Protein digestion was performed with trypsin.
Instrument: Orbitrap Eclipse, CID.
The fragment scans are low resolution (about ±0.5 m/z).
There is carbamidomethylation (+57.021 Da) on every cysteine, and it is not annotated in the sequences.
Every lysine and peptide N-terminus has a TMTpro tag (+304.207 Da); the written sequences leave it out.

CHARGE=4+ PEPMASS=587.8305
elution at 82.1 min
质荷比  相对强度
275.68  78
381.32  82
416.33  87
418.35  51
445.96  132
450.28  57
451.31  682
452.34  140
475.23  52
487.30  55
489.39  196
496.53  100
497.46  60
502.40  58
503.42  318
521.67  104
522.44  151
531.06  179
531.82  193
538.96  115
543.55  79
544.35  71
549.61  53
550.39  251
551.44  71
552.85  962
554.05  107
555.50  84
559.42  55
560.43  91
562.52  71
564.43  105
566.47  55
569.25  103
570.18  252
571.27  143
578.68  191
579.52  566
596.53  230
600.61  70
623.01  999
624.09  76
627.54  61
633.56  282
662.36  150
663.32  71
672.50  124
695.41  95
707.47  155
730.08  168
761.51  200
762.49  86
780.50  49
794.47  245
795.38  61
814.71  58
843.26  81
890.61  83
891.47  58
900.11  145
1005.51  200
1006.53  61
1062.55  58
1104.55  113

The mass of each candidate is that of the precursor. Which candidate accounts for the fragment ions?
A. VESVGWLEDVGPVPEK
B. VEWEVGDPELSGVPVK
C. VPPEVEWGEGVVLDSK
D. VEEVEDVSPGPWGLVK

D (VEEVEDVSPGPWGLVK). Number of matched b and y ions: 1 for A, 8 for B, 2 for C and 15 for D.

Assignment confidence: 99%
Peak identities: y1 = 451.31, y2 = 550.39, y2(2+) = 275.68, y6(2+) = 502.40, y7(2+) = 531.06, y8(2+) = 579.52, y9(2+) = 623.01, y10(2+) = 672.50, y11(2+) = 730.08, y12(2+) = 794.47, b3 = 662.36, b4 = 761.51, b5 = 890.61, b6 = 1005.51, b6(2+) = 503.42, b7 = 1104.55, b7(2+) = 552.85, b8(2+) = 596.53, y1+i = 452.34, y2+i = 551.44, b3+i = 663.32, b4+i = 762.49, b5+i = 891.47, b6+i = 1006.53